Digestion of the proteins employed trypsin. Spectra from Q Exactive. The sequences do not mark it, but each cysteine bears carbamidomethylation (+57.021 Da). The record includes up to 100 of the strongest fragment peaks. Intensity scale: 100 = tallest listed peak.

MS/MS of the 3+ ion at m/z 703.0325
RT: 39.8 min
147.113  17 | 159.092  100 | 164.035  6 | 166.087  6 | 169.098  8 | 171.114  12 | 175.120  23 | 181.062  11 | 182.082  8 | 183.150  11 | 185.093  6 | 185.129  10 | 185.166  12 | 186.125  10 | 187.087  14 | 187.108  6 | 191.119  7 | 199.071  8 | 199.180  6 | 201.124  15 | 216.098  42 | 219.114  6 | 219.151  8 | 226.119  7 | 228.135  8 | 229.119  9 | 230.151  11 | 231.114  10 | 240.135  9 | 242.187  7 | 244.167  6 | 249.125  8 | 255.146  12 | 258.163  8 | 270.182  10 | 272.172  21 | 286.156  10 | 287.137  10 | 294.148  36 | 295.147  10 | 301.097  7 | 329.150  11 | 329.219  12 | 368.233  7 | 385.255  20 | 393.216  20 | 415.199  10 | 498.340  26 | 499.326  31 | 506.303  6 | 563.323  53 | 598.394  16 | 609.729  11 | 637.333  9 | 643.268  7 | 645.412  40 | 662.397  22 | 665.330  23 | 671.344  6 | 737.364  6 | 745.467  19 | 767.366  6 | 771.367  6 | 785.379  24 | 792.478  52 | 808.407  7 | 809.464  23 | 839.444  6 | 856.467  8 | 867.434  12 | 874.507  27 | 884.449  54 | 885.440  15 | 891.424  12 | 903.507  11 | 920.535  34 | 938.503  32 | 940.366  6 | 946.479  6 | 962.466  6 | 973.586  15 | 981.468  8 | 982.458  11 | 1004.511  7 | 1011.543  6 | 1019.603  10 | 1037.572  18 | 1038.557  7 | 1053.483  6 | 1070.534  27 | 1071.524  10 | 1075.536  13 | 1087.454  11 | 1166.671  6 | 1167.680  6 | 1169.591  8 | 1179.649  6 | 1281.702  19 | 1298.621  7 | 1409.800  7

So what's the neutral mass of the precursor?
2106.076 Da, which is the difference m/z − 1.00728 multiplied by 3.

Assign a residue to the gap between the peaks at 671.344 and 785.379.
The interval measures 114.035 and matches asparagine (N), residue mass 114.043.

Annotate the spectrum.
{"y(1)": 147.113, "y(2)": 294.148, "y(3)": 393.216, "y(4)": 506.303, "y(5)": 563.323, "y(6)": 662.397, "y(7)": 809.464, "y(8)": 938.503, "y(9)": 1037.572, "b(2)": 242.187, "b(6)": 671.344, "b(7)": 785.379, "b(8)": 884.449, "b(9)": 1070.534, "b(10)": 1169.591, "b(11)": 1298.621, "y(2)-CH4SO": 230.151, "y(3)-CH4SO": 329.219, "y(5)-CH4SO": 499.326, "y(6)-CH4SO": 598.394, "y(7)-CH4SO": 745.467, "y(8)-CH4SO": 874.507, "b(7)-H2O": 767.366, "b(8)-NH3": 867.434, "b(9)-NH3": 1053.483, "int VGL": 270.182, "int WVE": 415.199, "immonium W": 159.092}

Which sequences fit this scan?
LKGNEENVWVEFVGLVM[Oxidation]K
Certainty: 99%

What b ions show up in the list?
b2, b6, b7, b8, b9, b10 and b11.

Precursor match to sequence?
Theoretical m/z = 703.0346, thus error = -3.0 ppm.

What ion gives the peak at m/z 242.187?
m/z 242.187 is b(2): the first 2 residues (LK), charge 1+.

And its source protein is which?
40S ribosomal protein S8 (M513_07452, A0A085M3F9), residues 719 to 736; number of other genes with the same peptide: 1.